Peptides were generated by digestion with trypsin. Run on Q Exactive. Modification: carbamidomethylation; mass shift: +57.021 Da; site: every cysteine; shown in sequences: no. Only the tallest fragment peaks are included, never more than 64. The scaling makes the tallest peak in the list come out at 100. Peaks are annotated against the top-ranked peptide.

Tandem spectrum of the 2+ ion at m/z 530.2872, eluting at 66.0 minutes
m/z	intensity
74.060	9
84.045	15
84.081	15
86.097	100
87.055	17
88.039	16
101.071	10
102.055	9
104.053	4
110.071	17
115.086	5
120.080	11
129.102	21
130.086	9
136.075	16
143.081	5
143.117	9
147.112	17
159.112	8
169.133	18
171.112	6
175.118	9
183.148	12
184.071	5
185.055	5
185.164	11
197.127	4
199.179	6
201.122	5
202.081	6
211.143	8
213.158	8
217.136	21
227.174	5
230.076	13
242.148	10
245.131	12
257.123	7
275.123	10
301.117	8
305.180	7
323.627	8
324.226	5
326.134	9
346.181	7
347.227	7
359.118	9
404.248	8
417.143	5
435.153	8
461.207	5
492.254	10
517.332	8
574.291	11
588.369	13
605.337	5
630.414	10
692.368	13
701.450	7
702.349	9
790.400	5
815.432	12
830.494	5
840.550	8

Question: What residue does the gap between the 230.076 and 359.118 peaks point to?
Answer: The gap amounts to 129.042; the matching residue is glutamate (E) at residue mass 129.043.

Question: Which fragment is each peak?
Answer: y1+ +K 147.11, y3+ +SL 347.23, y5+ +LQ 588.37, y6+ +I 701.45, y7+ +E 830.49, b2+ +ND 230.08, b3+ +E 359.12, y1-H2O+ 129.10, y1-NH3+ 130.09, a1+ 87.06, a2+ 202.08, imm E-H2O 84.05, imm K-NH3 84.08, imm L/I 86.10, imm D 88.04, imm Q 101.07, imm E 102.06

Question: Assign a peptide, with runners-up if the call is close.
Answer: {"NDEILQSLK": 0.99}